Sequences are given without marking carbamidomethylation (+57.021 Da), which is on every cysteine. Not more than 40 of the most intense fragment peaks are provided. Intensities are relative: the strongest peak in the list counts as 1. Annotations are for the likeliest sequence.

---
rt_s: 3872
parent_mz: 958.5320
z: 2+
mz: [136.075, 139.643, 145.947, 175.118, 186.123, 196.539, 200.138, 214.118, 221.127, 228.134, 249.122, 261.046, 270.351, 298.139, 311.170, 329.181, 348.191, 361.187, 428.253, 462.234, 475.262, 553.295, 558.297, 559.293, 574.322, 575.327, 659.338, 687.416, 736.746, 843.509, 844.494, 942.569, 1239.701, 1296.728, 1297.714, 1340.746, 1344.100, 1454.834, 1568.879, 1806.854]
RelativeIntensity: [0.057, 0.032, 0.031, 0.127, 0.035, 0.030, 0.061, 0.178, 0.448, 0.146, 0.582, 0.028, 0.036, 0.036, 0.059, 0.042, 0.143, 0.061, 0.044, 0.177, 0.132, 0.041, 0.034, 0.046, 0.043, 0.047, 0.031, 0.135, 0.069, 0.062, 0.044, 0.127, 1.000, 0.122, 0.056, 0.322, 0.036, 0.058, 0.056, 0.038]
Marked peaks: 175.118 y1, 475.262 y4, 574.322 y5, 687.416 y6, 843.509 y8, 942.569 y9, 1239.701 y12, 1340.746 y13, 249.122 b2, 348.191 b3, 462.234 b4, 575.327 b5, 558.297 b5-NH3, 659.338 b6-NH3, 221.127 a2, 186.123 int(GK), 200.138 int(NI-CO), 214.118 int(VN), 228.134 int(NI), 298.139 int(PAE), 311.170 int(NIT-H2O), 329.181 int(NIT), 361.187 int(FVN), 553.295 int(PAEVGV)
Peptide: TFVNITPAEVGVLVGKDR with an M+1 precursor
Certainty: 90%
Formula: C86H143N23O26
Theoretical neutral mass: 1914.0575 Da
Observed mass: 1915.049 Da (M+1 peak)
Order not shown by the fragments: T1-F2, P7-E9, G11-V12, G15-D17

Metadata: Species: Homo sapiens. The digest was prepared with trypsin. Method used for fragmentation: HCD.